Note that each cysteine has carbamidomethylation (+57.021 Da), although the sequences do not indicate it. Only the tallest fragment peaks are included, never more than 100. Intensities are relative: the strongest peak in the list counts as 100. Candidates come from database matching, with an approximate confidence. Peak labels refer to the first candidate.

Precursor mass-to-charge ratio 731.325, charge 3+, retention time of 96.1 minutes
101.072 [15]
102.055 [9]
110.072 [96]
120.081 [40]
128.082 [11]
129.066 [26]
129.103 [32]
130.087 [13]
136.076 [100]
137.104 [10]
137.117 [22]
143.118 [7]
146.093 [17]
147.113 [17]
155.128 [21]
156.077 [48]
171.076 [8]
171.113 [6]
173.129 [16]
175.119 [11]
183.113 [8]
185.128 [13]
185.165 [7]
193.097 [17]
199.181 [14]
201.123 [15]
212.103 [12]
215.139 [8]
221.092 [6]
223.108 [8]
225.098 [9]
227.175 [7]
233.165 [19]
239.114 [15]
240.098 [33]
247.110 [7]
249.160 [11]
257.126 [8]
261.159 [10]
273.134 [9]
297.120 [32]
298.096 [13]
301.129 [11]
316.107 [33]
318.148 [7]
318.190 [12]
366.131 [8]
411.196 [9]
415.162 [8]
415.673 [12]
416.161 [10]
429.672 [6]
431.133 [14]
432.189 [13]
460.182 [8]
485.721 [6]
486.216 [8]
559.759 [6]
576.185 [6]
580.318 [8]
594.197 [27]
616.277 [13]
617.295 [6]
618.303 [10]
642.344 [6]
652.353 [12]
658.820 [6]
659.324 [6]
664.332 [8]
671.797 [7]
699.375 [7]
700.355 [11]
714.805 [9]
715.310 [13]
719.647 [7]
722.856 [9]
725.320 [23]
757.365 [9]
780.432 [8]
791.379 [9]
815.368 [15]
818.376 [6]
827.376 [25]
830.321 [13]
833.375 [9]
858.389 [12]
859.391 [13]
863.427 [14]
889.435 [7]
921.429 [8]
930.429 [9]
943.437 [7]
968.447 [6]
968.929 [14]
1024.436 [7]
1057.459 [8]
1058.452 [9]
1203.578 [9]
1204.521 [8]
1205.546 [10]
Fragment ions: y1 +H 156.077 | y2 +C 316.107 | y3 +D 431.133 | y4 +Y 594.197 | y5 2+ +H 366.131 | y6 +V 830.321 | y6 2+ 415.673 | y8 +NI 1057.459 | y9 +F 1204.521 | y11 2+ +SH 714.805 | y14 2+ +STV 858.389 | b2 +QQ 257.126 | y2-H2O 298.096 | y4-H2O 576.185 | b2-H2O 239.114 | b2-NH3 240.098 | b3-NH3 297.120 | b4-NH3 460.182 | b8-H2O 833.375 | b9-H2O 2+ 485.721 | b9-NH3 2+ 486.216 | b10-NH3 2+ 559.759 | b11-H2O 2+ 616.277 | b13-NH3 2+ 722.856 | b14-NH3 2+ 791.379 | b16-NH3 2+ 930.429 | a1 101.072 | precursor-H2O 3+ 725.320 | internal TV-CO 173.129 | internal TV-H2O 183.113 | internal GY-CO 193.097 | internal TV 201.123 | internal GY 221.092 | internal SH 225.098 | internal HY-CO 273.134 | internal HY 301.129 | imm. H 110.072 | imm. F 120.081 | imm. Y 136.076 | y11 2+ M+1 715.310
Likeliest peptide: QQGYSTVSHFNIVHYDCH 99%
Modified residues: only the fixed ones
Share of listed intensity explained: 54%
Taxon: Homo sapiens
Order not shown by the fragments: G3-Y4, S5-V7, S8-H9, N11-I12

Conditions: Source species: Homo sapiens. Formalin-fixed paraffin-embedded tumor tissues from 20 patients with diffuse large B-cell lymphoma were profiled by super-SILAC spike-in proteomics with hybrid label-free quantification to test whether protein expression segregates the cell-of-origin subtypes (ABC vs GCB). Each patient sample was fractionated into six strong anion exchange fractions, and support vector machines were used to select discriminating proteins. Conditions of this sample: material: formalin-fixed paraffin-embedded tumor tissue; clinical group: diffuse large B-cell lymphoma; mixed: patient tumor and super-SILAC cell line standard; extract: tryptic peptides, strong anion exchange fractionation. Ions fragmented via HCD.